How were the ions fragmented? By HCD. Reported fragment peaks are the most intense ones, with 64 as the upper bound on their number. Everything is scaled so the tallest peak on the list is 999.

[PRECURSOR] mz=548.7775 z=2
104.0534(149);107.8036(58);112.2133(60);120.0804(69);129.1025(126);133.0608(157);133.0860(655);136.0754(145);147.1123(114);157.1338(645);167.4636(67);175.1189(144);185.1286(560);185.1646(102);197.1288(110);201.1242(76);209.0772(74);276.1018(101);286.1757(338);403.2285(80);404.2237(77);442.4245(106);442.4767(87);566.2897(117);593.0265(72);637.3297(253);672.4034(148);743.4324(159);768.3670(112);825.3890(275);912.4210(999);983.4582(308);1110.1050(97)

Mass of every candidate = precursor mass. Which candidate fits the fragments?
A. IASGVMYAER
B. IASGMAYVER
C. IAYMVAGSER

B
The number of matched b and y ions is 6 for A, 9 for B and 4 for C.

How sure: 99%
Explained peaks: 175.12: y1; 403.23: y3; 566.29: y4; 637.33: y5; 768.37: y6; 825.39: y7; 912.42: y8; 983.46: y9; 185.13: b2; 157.13: a2; 276.10: int SGM; 104.05: Imm-M; 136.08: Imm-Y